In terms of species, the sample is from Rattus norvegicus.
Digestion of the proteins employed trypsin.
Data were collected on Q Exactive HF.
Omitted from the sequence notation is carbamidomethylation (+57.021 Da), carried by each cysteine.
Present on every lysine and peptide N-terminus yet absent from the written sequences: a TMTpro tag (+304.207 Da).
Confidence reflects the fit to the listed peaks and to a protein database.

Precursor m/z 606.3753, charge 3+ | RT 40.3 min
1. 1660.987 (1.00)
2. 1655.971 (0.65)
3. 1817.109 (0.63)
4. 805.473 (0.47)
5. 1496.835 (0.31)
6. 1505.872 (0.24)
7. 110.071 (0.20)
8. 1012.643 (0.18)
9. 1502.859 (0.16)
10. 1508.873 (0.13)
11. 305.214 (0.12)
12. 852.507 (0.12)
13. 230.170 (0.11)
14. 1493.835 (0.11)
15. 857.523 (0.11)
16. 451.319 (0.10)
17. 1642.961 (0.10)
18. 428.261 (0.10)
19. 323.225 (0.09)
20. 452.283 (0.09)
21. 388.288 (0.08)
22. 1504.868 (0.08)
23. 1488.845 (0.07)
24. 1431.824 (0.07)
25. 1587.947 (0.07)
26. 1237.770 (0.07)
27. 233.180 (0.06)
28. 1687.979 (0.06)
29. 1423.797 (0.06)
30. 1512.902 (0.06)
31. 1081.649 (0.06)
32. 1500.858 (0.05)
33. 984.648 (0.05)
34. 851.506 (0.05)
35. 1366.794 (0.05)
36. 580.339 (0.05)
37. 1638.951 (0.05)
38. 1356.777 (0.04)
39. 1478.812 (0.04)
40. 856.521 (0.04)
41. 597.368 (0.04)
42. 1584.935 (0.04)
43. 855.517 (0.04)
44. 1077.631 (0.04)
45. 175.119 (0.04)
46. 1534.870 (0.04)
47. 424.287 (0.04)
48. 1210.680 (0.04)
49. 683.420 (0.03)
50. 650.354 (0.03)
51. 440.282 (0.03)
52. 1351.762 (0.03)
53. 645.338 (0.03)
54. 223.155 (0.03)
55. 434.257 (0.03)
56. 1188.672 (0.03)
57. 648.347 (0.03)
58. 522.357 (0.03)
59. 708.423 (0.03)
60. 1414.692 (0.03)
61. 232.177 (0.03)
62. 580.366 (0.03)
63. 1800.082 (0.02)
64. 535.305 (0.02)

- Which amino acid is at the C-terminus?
  Lysine, K.

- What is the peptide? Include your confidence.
  FQKPQEK
Confidence: 99%

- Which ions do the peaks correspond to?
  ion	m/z
precursor+	1817.109
y4+	805.473
b3+	1012.643
tag ion	305.214
y1+	451.319
b1+	452.283
a3+	984.648
b6+	1366.794
b2+	580.339
a1+	424.287
y6++	683.420
y3+	708.423
y2+	580.366

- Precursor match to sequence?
  m/z calculated: 606.3749. Resulting error: +0.7 ppm.